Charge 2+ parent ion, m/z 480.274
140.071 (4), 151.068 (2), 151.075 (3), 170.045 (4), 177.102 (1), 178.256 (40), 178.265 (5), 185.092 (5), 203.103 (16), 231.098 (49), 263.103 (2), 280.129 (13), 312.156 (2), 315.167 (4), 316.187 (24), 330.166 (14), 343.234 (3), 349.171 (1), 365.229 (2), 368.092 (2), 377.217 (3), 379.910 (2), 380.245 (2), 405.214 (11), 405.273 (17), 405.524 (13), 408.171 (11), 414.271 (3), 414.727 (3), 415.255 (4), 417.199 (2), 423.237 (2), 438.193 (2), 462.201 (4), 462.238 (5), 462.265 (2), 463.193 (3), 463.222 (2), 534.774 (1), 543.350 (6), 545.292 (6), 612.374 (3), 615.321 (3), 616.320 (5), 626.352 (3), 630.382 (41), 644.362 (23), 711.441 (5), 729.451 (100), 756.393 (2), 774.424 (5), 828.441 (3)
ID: TEVSKVPSL
Match confidence: very high, 99%
Other contenders: none found
Chemical formula: C42H74N10O15; Theoretical neutral mass: 958.5335 Da; Cleavages seen: 6 of 8; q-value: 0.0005; Organism: Homo sapiens; Order taken from the database: T1-E2, P7-S8
Peak assignments: 185.092 is int. PS | 203.103 is a2 | 231.098 is b2 | 312.156 is b3-H2O | 316.187 is y3 | 330.166 is b3 | 365.229 is y7 2+ | 414.271 is int. VSKV | 414.727 is b8 2+ | 415.255 is y4 | 417.199 is b4 | 543.350 is y5 | 545.292 is b5 | 612.374 is y6-H2O | 626.352 is b6-H2O | 630.382 is y6 | 644.362 is b6 | 711.441 is y7-H2O | 729.451 is y7 | 828.441 is b8

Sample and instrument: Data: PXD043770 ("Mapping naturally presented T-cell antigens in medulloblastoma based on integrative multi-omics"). Sample source (organism): Homo sapiens. Sample details: material: brain tumor tissue; clinical group: medulloblastoma; extract: HLA class I immunoprecipitation (W6/32). The workflow contained no protease digestion step. The instrument in this experiment was Orbitrap Fusion Lumos; ions were fragmented by CID.